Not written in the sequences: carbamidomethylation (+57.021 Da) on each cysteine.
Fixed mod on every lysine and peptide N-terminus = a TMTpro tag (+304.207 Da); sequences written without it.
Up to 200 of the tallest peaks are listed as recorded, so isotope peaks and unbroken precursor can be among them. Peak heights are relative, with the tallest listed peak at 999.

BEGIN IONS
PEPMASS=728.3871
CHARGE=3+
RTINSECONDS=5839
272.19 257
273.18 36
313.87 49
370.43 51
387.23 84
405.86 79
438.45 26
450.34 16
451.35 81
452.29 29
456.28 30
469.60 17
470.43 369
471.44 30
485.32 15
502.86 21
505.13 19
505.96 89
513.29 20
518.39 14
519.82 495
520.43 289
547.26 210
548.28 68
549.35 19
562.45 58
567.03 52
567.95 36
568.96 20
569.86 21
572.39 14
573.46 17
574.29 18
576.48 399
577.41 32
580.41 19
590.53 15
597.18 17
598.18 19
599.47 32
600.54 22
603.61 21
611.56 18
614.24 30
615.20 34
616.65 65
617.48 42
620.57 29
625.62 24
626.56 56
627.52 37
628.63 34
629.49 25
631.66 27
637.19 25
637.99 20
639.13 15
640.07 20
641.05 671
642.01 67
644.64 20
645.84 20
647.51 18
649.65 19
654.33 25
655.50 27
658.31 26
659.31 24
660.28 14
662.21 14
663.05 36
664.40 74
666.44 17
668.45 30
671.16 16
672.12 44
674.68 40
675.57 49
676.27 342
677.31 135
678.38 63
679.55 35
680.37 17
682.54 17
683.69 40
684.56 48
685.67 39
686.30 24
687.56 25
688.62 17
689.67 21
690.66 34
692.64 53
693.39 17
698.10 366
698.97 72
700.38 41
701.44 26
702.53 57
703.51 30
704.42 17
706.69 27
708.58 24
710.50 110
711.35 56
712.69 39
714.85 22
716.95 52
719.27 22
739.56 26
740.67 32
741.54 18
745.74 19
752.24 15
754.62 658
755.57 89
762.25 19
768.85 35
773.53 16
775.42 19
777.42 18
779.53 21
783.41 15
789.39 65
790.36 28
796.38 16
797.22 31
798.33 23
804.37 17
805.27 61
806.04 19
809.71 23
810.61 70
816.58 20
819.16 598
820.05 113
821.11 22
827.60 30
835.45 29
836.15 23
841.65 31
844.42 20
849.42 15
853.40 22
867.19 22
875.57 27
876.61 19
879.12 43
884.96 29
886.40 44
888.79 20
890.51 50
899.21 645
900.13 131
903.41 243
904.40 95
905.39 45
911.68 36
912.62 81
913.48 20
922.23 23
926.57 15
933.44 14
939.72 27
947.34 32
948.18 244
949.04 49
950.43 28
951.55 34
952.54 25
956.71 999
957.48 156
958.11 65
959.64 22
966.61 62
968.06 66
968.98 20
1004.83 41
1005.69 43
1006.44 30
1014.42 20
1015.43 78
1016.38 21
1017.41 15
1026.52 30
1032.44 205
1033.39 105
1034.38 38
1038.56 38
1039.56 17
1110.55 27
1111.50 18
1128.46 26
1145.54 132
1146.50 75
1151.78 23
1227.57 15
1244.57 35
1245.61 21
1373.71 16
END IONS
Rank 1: AHLLAEVIENLECDPR
Confidence in the match: 99%
Not ruled out: none
Modified residues: only the fixed ones
Elemental formula: C88[13C]7H156N24[15N]2O30S
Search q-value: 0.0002
Organism: Homo sapiens
Order not fixed by the main ion series: A1-H2, A5-E6, P15-R16
Assignments:
y2 272.19
y3 387.23
b6^2 470.43
b2 513.29
b7^2 519.82
y4 547.26
y4 iso1 548.28
b8^2 576.48
b9^2 641.05
y5-H2O 658.31
y5 676.27
y5 iso1 677.31
b10^2 698.10
b4 739.56
b11^2 754.62
y6 789.39
y6 iso1 790.36
b12^2 819.16
b13^2 899.21
y7 903.41
b14^2 956.71
y8 1032.44
y8 iso1 1033.39
b7 1038.56
b7 iso1 1039.56
y9 1145.54
y9 iso1 1146.50
b8 1151.78
y10 1244.57
y10 iso1 1245.61

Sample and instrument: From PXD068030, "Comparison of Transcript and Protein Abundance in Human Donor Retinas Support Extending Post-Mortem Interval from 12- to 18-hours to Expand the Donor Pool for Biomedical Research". In terms of species, the sample is from Homo sapiens. Experimental condition: material: retina (macular punch inferior to fovea); mixed in multiplex: post-mortem interval 12 h and 18 h, 7 donors; fraction: high pH fraction 27% acetonitrile. The digest was prepared with trypsin. Which instrument and fragmentation? Orbitrap Eclipse and CID. MS2 resolution: low (0.5 m/z tolerance).